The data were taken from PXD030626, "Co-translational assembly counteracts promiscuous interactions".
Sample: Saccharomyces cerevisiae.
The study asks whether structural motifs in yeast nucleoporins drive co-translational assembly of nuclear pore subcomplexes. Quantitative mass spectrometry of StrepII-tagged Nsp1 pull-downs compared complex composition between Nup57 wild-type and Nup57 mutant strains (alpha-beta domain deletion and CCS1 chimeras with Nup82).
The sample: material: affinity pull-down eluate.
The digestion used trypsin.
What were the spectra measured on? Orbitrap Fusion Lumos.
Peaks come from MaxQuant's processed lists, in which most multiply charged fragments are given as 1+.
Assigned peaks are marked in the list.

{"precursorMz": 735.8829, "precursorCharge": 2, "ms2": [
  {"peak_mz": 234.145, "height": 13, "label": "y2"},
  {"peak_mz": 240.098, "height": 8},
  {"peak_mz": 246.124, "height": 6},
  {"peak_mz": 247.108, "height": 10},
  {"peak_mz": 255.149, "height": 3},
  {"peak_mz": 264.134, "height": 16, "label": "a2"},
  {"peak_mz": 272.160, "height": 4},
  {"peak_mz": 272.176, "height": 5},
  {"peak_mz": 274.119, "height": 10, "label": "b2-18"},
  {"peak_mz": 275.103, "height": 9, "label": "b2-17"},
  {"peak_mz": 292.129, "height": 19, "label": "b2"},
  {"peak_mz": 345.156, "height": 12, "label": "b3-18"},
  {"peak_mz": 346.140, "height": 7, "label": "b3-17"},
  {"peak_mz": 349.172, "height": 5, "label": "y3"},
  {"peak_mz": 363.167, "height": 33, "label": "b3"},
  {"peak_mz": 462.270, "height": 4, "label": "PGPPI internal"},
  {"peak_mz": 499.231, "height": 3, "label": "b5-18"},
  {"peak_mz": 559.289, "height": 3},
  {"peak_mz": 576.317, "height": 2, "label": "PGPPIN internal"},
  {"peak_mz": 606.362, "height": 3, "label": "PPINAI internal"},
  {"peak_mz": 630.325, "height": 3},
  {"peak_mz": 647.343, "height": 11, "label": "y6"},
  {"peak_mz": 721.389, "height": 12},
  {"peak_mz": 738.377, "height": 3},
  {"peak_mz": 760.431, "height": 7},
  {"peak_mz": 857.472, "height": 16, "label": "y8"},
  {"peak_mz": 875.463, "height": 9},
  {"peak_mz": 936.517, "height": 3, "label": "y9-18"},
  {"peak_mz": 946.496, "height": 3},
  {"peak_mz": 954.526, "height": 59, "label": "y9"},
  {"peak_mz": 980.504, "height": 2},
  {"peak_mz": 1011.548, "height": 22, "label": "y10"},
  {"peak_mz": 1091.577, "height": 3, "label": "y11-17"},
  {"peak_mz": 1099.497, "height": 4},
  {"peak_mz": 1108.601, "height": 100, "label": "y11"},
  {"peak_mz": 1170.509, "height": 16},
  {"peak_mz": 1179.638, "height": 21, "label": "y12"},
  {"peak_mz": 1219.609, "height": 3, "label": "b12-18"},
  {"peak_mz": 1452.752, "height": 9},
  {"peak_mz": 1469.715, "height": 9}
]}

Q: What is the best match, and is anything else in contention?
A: QYAPGPPINAIDSK (very high, 99%)

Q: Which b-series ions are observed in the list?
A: b2 and b3.

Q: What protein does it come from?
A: Golgi apparatus membrane protein TVP23 (TVP23, P38962), residues 94 to 107.

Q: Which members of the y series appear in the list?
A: y2, y3, y6, y8, y9, y10, y11 and y12.